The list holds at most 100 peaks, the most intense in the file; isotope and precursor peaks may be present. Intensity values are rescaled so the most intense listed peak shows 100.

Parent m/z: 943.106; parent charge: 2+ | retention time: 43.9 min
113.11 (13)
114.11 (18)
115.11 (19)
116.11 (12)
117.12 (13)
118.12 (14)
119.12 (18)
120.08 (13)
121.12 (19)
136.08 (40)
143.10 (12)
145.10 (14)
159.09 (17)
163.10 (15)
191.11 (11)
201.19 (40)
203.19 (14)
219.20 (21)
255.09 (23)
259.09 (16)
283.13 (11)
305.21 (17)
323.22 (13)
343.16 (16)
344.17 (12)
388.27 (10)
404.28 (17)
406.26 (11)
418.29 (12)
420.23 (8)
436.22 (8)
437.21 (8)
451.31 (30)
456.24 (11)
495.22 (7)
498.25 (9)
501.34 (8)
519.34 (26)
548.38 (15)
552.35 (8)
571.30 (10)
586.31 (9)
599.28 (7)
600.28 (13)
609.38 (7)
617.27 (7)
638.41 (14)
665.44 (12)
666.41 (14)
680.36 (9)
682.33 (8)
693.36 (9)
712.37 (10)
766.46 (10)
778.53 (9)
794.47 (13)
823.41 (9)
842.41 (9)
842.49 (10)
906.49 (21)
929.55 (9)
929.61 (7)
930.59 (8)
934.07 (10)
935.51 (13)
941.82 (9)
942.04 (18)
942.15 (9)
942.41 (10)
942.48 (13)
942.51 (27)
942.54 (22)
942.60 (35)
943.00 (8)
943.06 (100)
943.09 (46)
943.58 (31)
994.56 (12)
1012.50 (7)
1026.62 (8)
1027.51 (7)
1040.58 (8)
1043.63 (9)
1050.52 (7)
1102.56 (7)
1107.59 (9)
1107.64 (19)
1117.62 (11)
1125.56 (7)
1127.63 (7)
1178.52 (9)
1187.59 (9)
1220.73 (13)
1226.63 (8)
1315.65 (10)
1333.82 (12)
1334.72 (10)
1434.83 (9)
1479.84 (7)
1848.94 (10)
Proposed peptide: (itraq8)-TIFQAELLLTK(itraq8) (high)
Chemical formula: C74[13C]14H149N19[15N]2O23 | Calculated mass: 1884.1546 Da | Bond coverage: 9 of 10 | Order taken from the database: A5-E6
Peak labels: 451.31: y1; 665.44: y3; 778.53: y4; 406.26: b1; 519.34: b2; 666.41: b3; 794.47: b4; 994.56: b6; 1107.64: b7; 1220.73: b8; 1333.82: b9; 1434.83: b10; 638.41: a3; 934.07: precursor-H2O++; 943.09: precursor++; 305.21: intact tag; 113.11: tag reporter; 114.11: tag reporter; 115.11: tag reporter; 116.11: tag reporter; 117.12: tag reporter; 118.12: tag reporter; 119.12: tag reporter

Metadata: Species: Arachis hypogaea. Experimental condition: run type: fraction series; material: shell; extract: high-pH reversed-phase peptide fraction; itraq channels: mixed treatment conditions. The sample was digested using trypsin. MS used: TripleTOF 5600.